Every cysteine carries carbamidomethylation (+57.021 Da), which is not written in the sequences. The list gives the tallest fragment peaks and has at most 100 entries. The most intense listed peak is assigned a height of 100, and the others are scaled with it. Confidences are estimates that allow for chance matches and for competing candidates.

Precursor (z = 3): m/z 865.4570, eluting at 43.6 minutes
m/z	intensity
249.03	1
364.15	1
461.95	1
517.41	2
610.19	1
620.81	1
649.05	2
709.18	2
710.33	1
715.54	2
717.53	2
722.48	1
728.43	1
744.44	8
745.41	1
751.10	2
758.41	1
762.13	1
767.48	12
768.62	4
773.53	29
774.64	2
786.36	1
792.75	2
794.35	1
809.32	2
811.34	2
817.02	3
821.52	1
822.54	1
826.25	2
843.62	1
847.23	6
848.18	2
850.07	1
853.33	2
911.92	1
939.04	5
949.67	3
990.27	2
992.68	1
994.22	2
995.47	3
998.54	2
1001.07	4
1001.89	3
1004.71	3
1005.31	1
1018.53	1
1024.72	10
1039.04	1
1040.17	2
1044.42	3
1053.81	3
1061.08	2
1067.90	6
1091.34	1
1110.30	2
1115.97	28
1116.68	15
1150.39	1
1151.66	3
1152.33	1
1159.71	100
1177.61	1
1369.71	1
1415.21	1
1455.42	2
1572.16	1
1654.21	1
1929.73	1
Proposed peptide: YISPGSLMIVGNRNDIQEFALEK
Probability: 0.90
Elemental formula: C115H184N30O36S | Calculated mass: 2593.3210 Da | Matched intensity: 58% | Bonds covered: 6 of 22 | Protein: Putative transcriptional regulator (C8U37_1332, A0A2T5I7Z6) | Protein positions: 112-134 | Neutral mass: 2593.349 Da
Ions assigned: 767.48 -> y13++, 817.02 -> y14++, 939.04 -> y16++, 995.47 -> y17++, 1115.97 -> y20++, 744.44 -> y20+++, 1159.71 -> y21++, 773.53 -> y21+++

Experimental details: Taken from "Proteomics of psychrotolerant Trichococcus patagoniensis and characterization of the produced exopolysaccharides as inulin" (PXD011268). Source organism: Trichococcus patagoniensis. Enzyme used for proteolysis: trypsin. The fragmentation method was CID, and the measurements were made on LTQ Orbitrap. The fragment scans are low resolution (about ±0.5 m/z).